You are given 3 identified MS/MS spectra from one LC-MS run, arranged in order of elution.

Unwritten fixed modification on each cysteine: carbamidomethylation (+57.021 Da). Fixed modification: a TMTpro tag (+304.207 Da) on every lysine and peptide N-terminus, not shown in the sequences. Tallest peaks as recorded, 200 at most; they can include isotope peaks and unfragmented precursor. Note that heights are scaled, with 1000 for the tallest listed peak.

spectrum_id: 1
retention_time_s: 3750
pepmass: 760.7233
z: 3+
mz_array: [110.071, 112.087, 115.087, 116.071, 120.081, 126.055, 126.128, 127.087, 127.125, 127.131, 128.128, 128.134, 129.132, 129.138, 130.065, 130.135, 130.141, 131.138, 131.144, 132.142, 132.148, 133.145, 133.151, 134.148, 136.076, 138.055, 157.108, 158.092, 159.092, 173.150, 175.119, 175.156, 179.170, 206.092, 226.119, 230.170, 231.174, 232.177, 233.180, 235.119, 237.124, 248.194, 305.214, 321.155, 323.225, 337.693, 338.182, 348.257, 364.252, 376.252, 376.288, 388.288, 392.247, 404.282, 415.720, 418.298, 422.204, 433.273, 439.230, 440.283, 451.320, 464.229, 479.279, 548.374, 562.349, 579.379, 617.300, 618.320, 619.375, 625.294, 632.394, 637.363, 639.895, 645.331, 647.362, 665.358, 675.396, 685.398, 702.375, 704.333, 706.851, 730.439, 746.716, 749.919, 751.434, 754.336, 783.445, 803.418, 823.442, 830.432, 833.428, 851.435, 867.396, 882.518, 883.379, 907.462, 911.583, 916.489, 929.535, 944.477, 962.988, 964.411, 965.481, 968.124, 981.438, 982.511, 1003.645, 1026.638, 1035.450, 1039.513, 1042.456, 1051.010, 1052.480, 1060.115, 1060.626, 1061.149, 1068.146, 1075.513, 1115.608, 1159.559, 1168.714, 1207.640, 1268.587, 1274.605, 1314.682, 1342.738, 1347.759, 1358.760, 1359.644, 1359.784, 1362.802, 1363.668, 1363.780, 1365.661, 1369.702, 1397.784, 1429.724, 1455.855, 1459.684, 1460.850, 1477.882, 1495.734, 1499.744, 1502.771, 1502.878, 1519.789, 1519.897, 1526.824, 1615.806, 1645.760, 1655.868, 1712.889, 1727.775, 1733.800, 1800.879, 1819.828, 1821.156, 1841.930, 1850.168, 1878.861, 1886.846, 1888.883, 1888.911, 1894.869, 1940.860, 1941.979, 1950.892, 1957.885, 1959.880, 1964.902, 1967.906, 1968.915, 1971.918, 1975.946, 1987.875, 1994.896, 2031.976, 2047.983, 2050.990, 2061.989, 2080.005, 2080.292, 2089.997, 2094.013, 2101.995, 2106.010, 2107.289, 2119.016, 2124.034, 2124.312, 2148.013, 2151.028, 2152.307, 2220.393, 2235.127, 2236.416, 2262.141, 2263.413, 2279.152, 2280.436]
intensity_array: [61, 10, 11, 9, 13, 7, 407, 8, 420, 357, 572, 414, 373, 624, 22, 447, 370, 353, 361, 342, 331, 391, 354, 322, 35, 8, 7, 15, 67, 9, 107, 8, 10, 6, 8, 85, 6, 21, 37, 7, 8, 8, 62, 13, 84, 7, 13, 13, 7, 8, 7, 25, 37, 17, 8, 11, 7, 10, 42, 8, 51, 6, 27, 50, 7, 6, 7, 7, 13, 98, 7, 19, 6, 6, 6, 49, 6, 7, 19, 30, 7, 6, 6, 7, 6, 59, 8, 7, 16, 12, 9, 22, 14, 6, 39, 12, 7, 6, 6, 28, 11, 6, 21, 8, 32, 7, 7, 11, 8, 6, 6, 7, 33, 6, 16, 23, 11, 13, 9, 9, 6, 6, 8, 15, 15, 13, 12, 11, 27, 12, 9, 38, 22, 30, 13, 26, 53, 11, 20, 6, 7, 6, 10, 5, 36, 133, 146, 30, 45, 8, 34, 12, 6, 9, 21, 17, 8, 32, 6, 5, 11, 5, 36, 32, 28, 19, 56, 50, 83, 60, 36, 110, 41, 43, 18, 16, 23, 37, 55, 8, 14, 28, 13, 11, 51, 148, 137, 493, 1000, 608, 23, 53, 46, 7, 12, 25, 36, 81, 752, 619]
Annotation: 175.119 (y1 +R) | 338.182 (y2 +Y) | 439.230 (y3 +T) | 625.294 (y5 +GE) | 754.336 (y6 +E) | 883.379 (y7 +E) | 1429.724 (y9 +NK) | 1615.806 (y10 +W) | 1888.911 (y12 +SW) | 392.247 (b1 +S) | 479.279 (b2 +S) | 665.358 (b3 +W) | 851.435 (b4 +W) | 965.481 (b5 +N) | 1397.784 (b6 +K) | 1526.824 (b7 +E) | 1655.868 (b8 +E) | 1712.889 (b9 +G) | 1841.930 (b10 +E) | 157.108 (y1-H2O) | 158.092 (y1-NH3) | 321.155 (y2-NH3) | 422.204 (y3-NH3) | 706.851 (y9-NH3(2+)) | 833.428 (b4-H2O) | 962.988 (b11-H2O(2+)) | 364.252 (a1) | 637.363 (a3) | 823.442 (a4) | 112.087 (R-NH3 immonium) | 136.076 (Y immonium) | 159.092 (W immonium) | 305.214 (tag ion) | 126.128 (reporter ion) | 127.125 (reporter ion) | 127.131 (reporter ion) | 128.128 (reporter ion) | 128.134 (reporter ion) | 129.132 (reporter ion) | 129.138 (reporter ion) | 130.135 (reporter ion) | 130.141 (reporter ion) | 131.138 (reporter ion) | 131.144 (reporter ion) | 132.142 (reporter ion) | 132.148 (reporter ion) | 133.145 (reporter ion) | 133.151 (reporter ion) | 134.148 (reporter ion)
Top candidate: SSWWNKEEGETYR [99%]

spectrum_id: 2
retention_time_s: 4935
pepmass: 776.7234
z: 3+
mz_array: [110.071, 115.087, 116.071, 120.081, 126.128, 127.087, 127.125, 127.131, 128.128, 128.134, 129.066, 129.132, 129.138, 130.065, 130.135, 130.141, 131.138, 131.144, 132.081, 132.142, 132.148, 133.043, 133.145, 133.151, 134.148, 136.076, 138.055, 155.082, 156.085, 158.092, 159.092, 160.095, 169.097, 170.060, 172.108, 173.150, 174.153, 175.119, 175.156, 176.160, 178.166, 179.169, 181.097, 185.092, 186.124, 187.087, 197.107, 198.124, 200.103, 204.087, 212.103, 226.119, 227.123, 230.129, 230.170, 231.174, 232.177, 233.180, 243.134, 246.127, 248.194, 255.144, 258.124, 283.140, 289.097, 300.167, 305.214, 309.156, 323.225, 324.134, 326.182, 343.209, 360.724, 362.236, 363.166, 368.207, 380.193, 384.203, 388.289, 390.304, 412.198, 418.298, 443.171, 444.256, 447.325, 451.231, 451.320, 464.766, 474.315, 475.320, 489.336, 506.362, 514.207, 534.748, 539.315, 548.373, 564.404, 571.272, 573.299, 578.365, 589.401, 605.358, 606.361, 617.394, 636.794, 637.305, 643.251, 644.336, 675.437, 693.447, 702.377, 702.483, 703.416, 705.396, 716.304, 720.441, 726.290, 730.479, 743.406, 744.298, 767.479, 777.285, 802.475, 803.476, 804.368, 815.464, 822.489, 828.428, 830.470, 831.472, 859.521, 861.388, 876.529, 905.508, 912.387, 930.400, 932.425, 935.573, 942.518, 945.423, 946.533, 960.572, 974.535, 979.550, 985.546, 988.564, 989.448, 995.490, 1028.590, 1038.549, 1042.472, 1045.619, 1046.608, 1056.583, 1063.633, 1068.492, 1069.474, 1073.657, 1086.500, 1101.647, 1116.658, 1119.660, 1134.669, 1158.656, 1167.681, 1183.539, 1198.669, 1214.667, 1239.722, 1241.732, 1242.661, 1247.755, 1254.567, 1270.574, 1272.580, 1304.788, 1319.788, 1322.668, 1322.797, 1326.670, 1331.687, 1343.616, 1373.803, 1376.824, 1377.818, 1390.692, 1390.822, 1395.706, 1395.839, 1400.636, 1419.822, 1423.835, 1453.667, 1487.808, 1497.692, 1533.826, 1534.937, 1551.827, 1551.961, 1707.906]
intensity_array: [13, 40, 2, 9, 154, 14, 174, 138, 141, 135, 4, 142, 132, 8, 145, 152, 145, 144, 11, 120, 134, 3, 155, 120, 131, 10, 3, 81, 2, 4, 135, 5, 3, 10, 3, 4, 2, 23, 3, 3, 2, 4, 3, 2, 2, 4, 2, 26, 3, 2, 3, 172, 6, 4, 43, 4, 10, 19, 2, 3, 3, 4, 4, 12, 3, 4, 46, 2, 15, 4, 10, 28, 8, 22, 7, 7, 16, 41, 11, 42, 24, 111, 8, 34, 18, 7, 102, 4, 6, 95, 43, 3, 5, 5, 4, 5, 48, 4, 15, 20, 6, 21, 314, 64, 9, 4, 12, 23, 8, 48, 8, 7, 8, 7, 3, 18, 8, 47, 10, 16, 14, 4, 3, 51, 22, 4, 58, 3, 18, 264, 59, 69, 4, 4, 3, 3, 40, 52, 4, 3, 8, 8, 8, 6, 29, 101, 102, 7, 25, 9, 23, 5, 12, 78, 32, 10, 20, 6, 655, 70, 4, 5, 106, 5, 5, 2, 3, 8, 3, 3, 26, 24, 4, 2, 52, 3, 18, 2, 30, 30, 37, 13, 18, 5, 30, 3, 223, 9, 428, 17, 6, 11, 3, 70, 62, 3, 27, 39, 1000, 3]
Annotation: 175.119 (y1 +R) | 343.209 (y3 +PA) | 172.108 (y3(2+)) | 444.256 (y4 +T) | 573.299 (y5 +E) | 644.336 (y6 +A) | 804.368 (y7 +C) | 861.388 (y8 +G) | 932.425 (y9 +A) | 989.448 (y10 +G) | 1086.500 (y11 +P) | 1272.580 (y12 +W) | 636.794 (y12(2+)) | 1343.616 (y13 +A) | 1400.636 (y14 +G) | 1497.692 (y15 +P) | 362.236 (b1 +G) | 475.320 (b2 +I) | 606.361 (b3 +M) | 703.416 (b4 +P) | 831.472 (b5 +Q) | 985.546 (b7 +PG) | 1056.583 (b8 +A) | 1242.661 (b9 +W) | 158.092 (y1-NH3) | 326.182 (y3-NH3) | 1068.492 (y11-H2O) | 1069.474 (y11-NH3) | 534.748 (y11-H2O(2+)) | 1254.567 (y12-H2O) | 447.325 (a2) | 578.365 (a3) | 803.476 (a5) | 1028.590 (a8) | 1214.667 (a9) | 226.119 (PGA internal) | 283.140 (QPG internal) | 289.097 (AGC internal) | 380.193 (PQPG internal) | 412.198 (PGAW internal) | 443.171 (PGAGC internal) | 451.231 (PQPGA internal) | 514.207 (PGAGCA internal) | 637.305 (PQPGAW internal) | 133.043 (C(cam) immonium) | 159.092 (W immonium) | 305.214 (tag ion) | 126.128 (reporter ion) | 127.125 (reporter ion) | 127.131 (reporter ion) | 128.128 (reporter ion) | 128.134 (reporter ion) | 129.132 (reporter ion) | 129.138 (reporter ion) | 130.135 (reporter ion) | 130.141 (reporter ion) | 131.138 (reporter ion) | 131.144 (reporter ion) | 132.142 (reporter ion) | 132.148 (reporter ion) | 133.145 (reporter ion) | 133.151 (reporter ion) | 134.148 (reporter ion) | 160.095 (W immonium iso1) | 227.123 (PGA internal iso1)
Top candidate: GIMPQPGAWPGAGCAETPAR [99%]

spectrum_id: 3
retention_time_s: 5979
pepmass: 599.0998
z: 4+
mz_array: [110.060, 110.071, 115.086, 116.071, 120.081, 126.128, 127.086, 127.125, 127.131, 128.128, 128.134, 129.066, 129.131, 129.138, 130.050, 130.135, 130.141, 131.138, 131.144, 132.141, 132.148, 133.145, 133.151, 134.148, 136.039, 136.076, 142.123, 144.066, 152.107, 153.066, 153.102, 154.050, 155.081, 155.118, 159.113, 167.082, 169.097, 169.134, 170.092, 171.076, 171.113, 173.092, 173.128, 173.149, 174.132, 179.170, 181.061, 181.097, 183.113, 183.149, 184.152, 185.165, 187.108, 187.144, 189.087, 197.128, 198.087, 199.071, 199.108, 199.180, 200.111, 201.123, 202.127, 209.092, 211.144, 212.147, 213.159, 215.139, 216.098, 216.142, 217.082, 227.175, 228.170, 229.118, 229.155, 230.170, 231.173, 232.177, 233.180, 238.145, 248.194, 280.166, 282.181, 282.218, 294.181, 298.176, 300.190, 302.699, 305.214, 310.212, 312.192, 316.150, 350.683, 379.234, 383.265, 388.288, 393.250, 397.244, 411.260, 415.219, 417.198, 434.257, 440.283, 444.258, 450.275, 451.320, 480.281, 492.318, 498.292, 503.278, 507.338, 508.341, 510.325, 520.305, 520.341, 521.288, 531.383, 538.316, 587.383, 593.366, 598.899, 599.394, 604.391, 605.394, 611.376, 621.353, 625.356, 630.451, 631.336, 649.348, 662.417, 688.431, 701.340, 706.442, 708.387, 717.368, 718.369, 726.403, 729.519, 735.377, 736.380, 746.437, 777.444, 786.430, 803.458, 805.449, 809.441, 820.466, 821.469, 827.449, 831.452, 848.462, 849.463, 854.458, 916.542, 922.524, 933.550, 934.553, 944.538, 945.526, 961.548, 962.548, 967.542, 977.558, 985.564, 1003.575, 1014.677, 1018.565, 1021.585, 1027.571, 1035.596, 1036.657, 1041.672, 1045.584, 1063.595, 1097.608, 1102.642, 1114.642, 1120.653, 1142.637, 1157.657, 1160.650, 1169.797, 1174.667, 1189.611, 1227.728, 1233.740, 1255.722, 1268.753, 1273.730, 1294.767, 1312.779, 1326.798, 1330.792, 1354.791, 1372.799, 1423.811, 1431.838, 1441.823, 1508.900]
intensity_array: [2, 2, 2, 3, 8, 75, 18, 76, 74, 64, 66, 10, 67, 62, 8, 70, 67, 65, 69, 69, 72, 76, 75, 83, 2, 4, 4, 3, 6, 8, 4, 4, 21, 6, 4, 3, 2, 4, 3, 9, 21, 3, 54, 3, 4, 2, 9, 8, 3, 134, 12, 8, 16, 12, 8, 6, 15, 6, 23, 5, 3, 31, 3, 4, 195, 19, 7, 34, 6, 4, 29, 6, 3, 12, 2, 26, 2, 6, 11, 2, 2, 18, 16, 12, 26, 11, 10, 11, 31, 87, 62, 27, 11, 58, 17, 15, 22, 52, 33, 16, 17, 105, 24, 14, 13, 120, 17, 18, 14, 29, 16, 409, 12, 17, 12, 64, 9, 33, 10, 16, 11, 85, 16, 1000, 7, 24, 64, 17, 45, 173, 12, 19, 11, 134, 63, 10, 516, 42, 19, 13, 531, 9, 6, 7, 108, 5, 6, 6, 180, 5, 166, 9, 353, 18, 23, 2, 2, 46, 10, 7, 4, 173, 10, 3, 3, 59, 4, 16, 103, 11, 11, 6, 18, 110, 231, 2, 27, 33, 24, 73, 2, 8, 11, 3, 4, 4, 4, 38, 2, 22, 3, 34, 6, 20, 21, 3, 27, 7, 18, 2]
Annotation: 451.320 (y1 +K) | 508.341 (y2 +G) | 605.394 (y3 +P) | 706.442 (y4 +T) | 821.469 (y5 +D) | 934.553 (y6 +L) | 1021.585 (y7 +S) | 1120.653 (y8 +V) | 1233.740 (y9 +L) | 1330.792 (y10 +P) | 1431.838 (y11 +T) | 434.257 (b1 +E) | 521.288 (b2 +S) | 649.348 (b3 +Q) | 736.380 (b4 +S) | 849.463 (b5 +I) | 962.548 (b6 +L) | 1063.595 (b7 +T) | 1160.650 (b8 +P) | 1273.730 (b9 +L) | 1372.799 (b10 +V) | 587.383 (y3-H2O) | 688.431 (y4-H2O) | 803.458 (y5-H2O) | 916.542 (y6-H2O) | 1003.575 (y7-H2O) | 1102.642 (y8-H2O) | 1312.779 (y10-H2O) | 503.278 (b2-H2O) | 631.336 (b3-H2O) | 718.369 (b4-H2O) | 831.452 (b5-H2O) | 944.538 (b6-H2O) | 945.526 (b6-NH3) | 1045.584 (b7-H2O) | 1142.637 (b8-H2O) | 1255.722 (b9-H2O) | 1354.791 (b10-H2O) | 1441.823 (b11-H2O) | 621.353 (a3) | 708.387 (a4) | 1035.596 (a7) | 127.086 (PG-CO internal) | 155.081 (PG internal) | 159.113 (VS-CO internal) | 169.097 (VS-H2O internal) | 171.113 (TP-CO internal) | 173.128 (SI-CO internal) | 181.097 (TP-H2O internal) | 183.113 (SI-H2O internal) | 183.149 (PL-CO internal) | 185.165 (LV-CO internal) | 187.108 (VS internal) | 187.144 (LT-CO internal) | 189.087 (DT-CO internal) | 197.128 (LT-H2O internal) | 198.087 (SQ-H2O internal) | 199.071 (DT-H2O internal) | 199.108 (TP internal) | 199.180 (IL-CO internal) | 201.123 (SI internal) | 211.144 (PL internal) | 213.159 (LV internal) | 215.139 (LT internal) | 216.098 (SQ internal) | 217.082 (DT internal) | 227.175 (IL internal) | 229.118 (LD internal) | 282.181 (LVS-H2O internal) | 294.181 (LTP-H2O internal) | 300.190 (LVS internal) | 310.212 (PLV internal) | 312.192 (LTP internal) | 316.150 (SLD internal) | 397.244 (PLVS internal) | 411.260 (TPLV internal) | 415.219 (VSLD internal) | 417.198 (SLDT internal) | 510.325 (PLVSL internal) | 625.356 (PLVSLD internal) | 305.214 (tag ion) | 126.128 (reporter ion) | 127.125 (reporter ion) | 127.131 (reporter ion) | 128.128 (reporter ion) | 128.134 (reporter ion) | 129.131 (reporter ion) | 129.138 (reporter ion) | 130.135 (reporter ion) | 130.141 (reporter ion) | 131.138 (reporter ion) | 131.144 (reporter ion) | 132.141 (reporter ion) | 132.148 (reporter ion) | 133.145 (reporter ion) | 133.151 (reporter ion) | 134.148 (reporter ion) | 174.132 (SI-CO internal iso1) | 184.152 (PL-CO internal iso1) | 200.111 (TP internal iso1) | 202.127 (SI internal iso1) | 212.147 (PL internal iso1) | 216.142 (LT internal iso1)
Top candidate: ESQSILTPLVSLDTPGK [99%]

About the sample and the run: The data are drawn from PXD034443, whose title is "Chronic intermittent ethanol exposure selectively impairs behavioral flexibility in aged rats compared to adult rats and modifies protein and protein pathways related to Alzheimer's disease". Material from Rattus norvegicus was analysed. Experimental condition: material: hippocampus; time: young adult (8 weeks old at start); tmt mix: ethanol gavage and water gavage rats; fraction: 7. Peptides were generated by digestion with trypsin. Recorded on Q Exactive HF.